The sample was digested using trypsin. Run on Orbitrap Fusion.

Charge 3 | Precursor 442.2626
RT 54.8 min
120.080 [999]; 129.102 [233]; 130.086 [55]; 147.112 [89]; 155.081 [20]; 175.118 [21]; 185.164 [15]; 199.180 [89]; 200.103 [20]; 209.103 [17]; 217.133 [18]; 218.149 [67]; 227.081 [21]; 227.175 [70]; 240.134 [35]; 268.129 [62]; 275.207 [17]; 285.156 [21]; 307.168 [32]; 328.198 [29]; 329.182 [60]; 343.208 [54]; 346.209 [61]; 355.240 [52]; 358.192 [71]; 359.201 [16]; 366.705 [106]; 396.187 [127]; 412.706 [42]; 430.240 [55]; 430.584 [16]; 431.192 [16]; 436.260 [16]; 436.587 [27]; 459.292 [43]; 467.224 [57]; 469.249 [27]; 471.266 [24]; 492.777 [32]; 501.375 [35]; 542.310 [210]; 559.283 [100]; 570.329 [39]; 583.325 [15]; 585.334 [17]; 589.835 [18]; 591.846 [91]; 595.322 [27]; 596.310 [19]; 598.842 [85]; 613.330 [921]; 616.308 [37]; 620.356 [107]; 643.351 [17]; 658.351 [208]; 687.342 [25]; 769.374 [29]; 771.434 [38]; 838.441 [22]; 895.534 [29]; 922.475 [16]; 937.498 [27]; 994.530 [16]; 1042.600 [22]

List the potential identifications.
KGPFADAHLLKK (very high)

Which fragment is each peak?
147.112: y1; 275.207: y2; 501.375: y4; 355.240: y6^2; 895.534: y8; 1042.600: y9; 570.329: y10^2; 598.842: y11^2; 430.240: b4; 616.308: b6; 687.342: b7; 412.706: b8^2; 937.498: b9; 469.249: b9^2; 589.835: b11^2; 129.102: y1-18; 130.086: y1-17; 436.260: precursor-18^3; 436.587: precursor-17^3; 431.192: int PFAD; 120.080: F immonium

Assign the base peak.
For m/z 120.080, the assignment is F immonium: the immonium ion of phenylalanine.

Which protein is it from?
Small ribosomal subunit protein uS19 (rpsS, A0A3E2V8J6, Enterocloster citroniae), residues 7 to 18 (not unique: other genes encoding it, 2).

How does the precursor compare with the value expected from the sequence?
The calculated m/z comes out at 442.2627, for an error of -0.3 ppm.

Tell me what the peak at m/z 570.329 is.
It is y10^2 at m/z 570.329: the last 10 residues (PFADAHLLKK), charge 2+.